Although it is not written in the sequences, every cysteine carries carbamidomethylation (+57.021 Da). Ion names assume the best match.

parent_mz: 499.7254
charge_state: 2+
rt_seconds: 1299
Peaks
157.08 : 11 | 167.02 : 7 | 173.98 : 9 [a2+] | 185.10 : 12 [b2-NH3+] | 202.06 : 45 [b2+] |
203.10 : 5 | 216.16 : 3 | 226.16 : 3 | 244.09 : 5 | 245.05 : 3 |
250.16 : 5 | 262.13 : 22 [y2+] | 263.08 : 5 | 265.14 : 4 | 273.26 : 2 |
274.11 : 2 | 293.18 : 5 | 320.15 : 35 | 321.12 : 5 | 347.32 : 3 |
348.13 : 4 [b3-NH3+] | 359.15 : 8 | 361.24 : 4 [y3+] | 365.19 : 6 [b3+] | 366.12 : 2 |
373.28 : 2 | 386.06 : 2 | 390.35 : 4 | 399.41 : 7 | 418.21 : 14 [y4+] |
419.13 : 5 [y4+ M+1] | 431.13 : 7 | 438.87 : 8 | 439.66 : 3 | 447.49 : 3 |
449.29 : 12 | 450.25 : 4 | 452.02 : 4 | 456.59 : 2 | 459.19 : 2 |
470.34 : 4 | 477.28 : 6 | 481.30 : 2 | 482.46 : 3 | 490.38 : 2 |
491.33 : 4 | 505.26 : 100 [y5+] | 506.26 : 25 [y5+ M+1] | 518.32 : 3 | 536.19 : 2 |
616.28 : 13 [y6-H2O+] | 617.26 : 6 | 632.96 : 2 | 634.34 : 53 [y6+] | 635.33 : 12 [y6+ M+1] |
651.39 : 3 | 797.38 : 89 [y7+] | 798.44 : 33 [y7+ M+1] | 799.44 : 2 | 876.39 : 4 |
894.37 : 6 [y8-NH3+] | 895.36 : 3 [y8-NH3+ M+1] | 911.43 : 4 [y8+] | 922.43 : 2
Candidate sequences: {"SNYESGVDK": 0.99}
Modifications: none | Precursor mass error: +1.0 ppm | Explained intensity: 67% | Residues the ladder does not order: D8-K9

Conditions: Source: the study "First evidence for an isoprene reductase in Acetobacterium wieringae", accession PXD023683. Experimental condition: organism: enrichment culture (Acetobacterium wieringae and Comamonas sp.); material: cells; medium: H2/bicarbonate minimal medium; treatment: isoprene; time: 10 days. The protease used was trypsin. Precursors were fragmented using HCD; instrument: Orbitrap Fusion Lumos. Expect fragment mass errors of up to 0.5 m/z.